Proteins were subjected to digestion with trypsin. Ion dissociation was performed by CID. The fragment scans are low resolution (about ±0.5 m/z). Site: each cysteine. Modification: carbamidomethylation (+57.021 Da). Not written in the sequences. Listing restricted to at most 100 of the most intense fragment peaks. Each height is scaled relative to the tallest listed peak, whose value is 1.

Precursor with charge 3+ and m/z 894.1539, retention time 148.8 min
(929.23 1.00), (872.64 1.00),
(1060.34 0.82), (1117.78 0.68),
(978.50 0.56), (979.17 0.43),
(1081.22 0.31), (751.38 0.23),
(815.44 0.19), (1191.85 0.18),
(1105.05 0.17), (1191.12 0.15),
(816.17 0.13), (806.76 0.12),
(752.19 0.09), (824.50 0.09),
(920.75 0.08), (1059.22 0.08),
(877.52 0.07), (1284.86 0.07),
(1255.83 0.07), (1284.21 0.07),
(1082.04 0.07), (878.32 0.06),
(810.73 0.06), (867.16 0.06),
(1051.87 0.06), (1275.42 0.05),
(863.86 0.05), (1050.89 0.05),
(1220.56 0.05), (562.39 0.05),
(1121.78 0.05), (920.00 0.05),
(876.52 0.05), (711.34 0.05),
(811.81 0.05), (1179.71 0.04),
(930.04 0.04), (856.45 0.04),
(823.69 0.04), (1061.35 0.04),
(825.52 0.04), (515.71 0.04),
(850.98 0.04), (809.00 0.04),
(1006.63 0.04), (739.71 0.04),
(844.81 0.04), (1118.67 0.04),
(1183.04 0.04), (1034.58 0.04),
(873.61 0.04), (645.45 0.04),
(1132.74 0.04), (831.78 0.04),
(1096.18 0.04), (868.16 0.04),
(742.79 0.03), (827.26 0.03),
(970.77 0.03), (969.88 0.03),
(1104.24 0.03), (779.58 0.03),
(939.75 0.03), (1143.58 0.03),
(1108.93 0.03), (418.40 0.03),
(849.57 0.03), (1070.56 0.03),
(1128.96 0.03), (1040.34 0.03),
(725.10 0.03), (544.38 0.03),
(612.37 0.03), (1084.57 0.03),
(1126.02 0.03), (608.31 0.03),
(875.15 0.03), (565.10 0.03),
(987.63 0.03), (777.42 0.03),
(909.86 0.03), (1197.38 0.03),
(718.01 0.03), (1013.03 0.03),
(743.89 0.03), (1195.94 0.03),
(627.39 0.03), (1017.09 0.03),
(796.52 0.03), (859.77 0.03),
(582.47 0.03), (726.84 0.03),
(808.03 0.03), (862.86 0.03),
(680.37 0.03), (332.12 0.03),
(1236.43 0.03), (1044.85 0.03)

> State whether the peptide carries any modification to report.
Yes, a heavy SILAC label on K20 and a heavy SILAC label on R22.

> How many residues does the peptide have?
It contains 22 residues.

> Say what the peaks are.
418.40 (y3), 645.45 (y5), 751.38 (y12++), 815.44 (y13++), 872.64 (y14++), 929.23 (y15++), 978.50 (y16++), 1060.34 (y17++), 1117.78 (y18++), 562.39 (b5), 824.50 (b7), 1179.71 (b10), 806.76 (y13-H2O++), 1191.12 (y19++ or b20-H2O++), 825.52 (b7 M+1)

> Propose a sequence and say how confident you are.
IGEFDYVLNQPLYQLIEQVK[Label:13C(6)15N(2)]PR[Label:13C(6)15N(4)] 99%

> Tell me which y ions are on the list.
y3, y5, y12, y13, y14, y15, y16, y17 and y18.

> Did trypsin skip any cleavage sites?
The peptide contains none.